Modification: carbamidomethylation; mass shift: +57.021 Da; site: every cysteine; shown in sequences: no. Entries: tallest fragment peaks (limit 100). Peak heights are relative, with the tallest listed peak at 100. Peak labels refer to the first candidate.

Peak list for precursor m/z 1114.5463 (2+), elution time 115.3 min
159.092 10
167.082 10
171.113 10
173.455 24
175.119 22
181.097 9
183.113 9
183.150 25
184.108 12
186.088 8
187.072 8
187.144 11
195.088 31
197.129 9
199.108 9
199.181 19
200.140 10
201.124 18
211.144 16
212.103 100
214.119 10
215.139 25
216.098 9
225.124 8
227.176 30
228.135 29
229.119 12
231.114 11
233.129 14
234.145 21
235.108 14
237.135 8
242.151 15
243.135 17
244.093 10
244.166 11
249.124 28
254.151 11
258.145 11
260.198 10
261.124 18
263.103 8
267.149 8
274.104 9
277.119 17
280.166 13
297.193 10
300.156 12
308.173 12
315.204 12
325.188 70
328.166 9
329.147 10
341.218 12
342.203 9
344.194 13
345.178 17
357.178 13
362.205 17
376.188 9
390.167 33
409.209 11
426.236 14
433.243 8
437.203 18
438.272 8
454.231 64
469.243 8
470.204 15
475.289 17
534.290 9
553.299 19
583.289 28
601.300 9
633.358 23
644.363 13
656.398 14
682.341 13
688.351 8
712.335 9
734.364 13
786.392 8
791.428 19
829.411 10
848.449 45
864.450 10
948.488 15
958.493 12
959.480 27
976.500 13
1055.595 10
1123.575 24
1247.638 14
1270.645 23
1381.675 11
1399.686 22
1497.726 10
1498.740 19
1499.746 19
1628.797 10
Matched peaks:
- y2, 234.145
- y3, 362.205
- y4, 475.289
- y6, 633.358
- y8, 791.428
- y9, 848.449
- y10, 976.500
- y11, 1123.575
- y12, 1270.645
- y13, 1399.686
- b2, 277.119
- b5, 601.300
- b7, 829.411
- y3-H2O, 344.194
- y3-NH3, 345.178
- y10-H2O, 958.493
- y10-NH3, 959.480
- y13-H2O, 1381.675
- b4-H2O, 470.204
- b5-H2O, 583.289
- b6-H2O, 712.335
- a2, 249.124
- int(GGT), 216.098
- int(PNL), 325.188
- int(LEV), 342.203
- int(NLE), 357.178
- int(VEF), 376.188
- int(PNLE), 454.231
- int(PNLEV), 553.299
- int(PNLEVE), 682.341
Peptide call: EFPNLEVEFFQGGTGTLQSK 99%
PTMs: none
Calculated monoisotopic mass: 2227.0797 Da
Matched intensity: 38%
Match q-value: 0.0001
Source protein: ABC transporter, solute-binding protein (HMPREF0397_0121, D5RA86)
Organism: Fusobacterium nucleatum
Neutral mass: 2227.078 Da
Residues the ladder does not order: E1-F2, P3-L5, E6-V7, G13-T14, G15-T16, S19-K20

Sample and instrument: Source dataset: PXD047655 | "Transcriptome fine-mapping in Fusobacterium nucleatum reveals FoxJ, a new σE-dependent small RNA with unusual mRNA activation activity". Source organism: Fusobacterium nucleatum subsp. nucleatum ATCC 23726. The sample: strain: ATCC 23726; material: cells; genome: NZ_CP028109.1. Proteins were proteolysed with trypsin. Note that the data were acquired on Orbitrap Fusion with HCD fragmentation.